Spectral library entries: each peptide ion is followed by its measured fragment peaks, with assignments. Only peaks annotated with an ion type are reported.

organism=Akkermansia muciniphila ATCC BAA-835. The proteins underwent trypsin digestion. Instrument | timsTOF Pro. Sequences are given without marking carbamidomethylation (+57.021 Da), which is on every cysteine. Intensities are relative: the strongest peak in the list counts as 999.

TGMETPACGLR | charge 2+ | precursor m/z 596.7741
290.117 (41) = b3 | 318.113 (15) = GME internal | 344.127 (26) = MET-H2O internal |
362.137 (63) = MET internal | 391.164 (41) = a4 | 401.150 (20) = b4-H2O |
419.158 (91) = b4 | 452.217 (14) = y8^2 | 492.211 (58) = a5 |
502.197 (78) = b5-H2O | 505.254 (41) = y4 | 517.742 (21) = y9^2 |
520.208 (111) = b5 | 537.242 (23) = y10-H2O^2 | 576.289 (70) = y5 |
587.768 (114) = prec-H2O^2 | 656.308 (14) = y6-NH3 | 673.342 (999) = y6 |
774.387 (478) = y7 | 830.317 (10) = b8-H2O | 885.419 (92) = y8-H2O |
903.431 (237) = y8 | 1016.464 (63) = y9-H2O | 1034.467 (50) = y9 |
1091.505 (14) = y10 | 1192.538 (296) = prec
P(correct): 99%

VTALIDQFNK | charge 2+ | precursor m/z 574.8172
201.123 (24) = b2 | 244.092 (27) = DQ internal | 254.151 (263) = b3-H2O |
261.155 (37) = y2 | 272.159 (104) = b3 | 286.176 (41) = TAL internal |
357.174 (21) = IDQ internal | 357.249 (128) = a4 | 385.242 (176) = b4 |
399.260 (41) = TALI internal | 408.223 (103) = y3 | 439.241 (23) = y7^2 |
498.328 (41) = b5 | 504.242 (35) = IDQF internal | 516.275 (24) = y9-H2O^2 |
518.270 (53) = y4-H2O | 519.252 (113) = y4-NH3 | 536.281 (238) = y4 |
613.347 (33) = b6 | 634.281 (28) = y5-NH3 | 651.306 (727) = y5 |
741.409 (17) = b7 | 746.376 (31) = y6-H2O | 747.358 (37) = y6-NH3 |
764.389 (999) = y6 | 860.449 (54) = y7-NH3 | 877.472 (423) = y7 |
948.511 (636) = y8 | 1031.545 (52) = y9-H2O | 1049.556 (324) = y9
P(correct): 99%

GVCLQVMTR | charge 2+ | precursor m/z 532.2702
276.163 (24) = y2 | 317.127 (166) = b3 | 317.671 (40) = y5^2 |
365.699 (18) = y6-NH3^2 | 402.182 (88) = CLQ internal | 407.206 (283) = y3 |
430.208 (48) = b4 | 454.228 (132) = y7^2 | 501.250 (49) = VCLQ internal |
506.273 (563) = y4 | 523.266 (106) = prec-H2O^2 | 558.268 (34) = b5 |
616.322 (57) = y5-H2O | 617.301 (185) = y5-NH3 | 634.331 (999) = y5 |
640.314 (27) = b6-NH3 | 657.339 (26) = b6 | 730.388 (50) = y6-NH3 |
747.415 (517) = y6 | 788.379 (23) = b7 | 889.426 (115) = b8 |
890.416 (49) = y7-NH3 | 907.446 (259) = y7
P(correct): 99%

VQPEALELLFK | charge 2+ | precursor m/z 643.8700
228.135 (45) = b2 | 294.180 (52) = y2 | 298.140 (35) = PEA internal |
520.349 (66) = y4 | 649.389 (37) = y5 | 653.343 (76) = PEALEL internal |
833.511 (91) = y7 | 962.543 (92) = y8 | 1059.604 (999) = y9 |
1169.645 (108) = y10-H2O
P(correct): 99%